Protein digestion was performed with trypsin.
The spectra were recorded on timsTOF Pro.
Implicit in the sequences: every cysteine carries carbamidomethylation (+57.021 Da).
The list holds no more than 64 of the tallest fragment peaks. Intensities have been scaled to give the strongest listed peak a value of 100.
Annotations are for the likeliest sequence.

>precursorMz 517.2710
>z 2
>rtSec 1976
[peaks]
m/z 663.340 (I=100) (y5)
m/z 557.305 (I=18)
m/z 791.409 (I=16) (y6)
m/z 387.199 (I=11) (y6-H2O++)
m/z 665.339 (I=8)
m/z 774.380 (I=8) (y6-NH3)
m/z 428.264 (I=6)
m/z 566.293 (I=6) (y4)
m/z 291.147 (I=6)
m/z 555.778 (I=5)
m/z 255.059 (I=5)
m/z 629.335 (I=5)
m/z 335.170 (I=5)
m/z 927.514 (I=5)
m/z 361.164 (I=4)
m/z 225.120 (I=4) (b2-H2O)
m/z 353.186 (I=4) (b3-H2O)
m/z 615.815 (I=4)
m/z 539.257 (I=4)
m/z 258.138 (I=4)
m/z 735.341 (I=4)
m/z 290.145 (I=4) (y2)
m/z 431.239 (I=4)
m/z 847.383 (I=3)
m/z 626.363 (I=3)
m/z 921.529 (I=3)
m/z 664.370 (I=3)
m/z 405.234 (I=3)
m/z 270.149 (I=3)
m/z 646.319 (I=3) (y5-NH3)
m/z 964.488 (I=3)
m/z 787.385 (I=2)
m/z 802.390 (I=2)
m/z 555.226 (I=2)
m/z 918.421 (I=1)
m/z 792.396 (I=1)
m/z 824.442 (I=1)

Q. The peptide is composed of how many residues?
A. Peptide length = 8 residues.

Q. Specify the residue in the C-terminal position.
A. That is arginine (R).

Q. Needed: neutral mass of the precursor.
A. (m/z − 1.00728) × 2 = 1032.527 Da.

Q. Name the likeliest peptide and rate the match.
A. EIQPYLDR
Chance of being right: 99%

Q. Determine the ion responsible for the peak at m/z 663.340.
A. For m/z 663.340, the assignment is y5: the last 5 residues (PYLDR), charge 1+.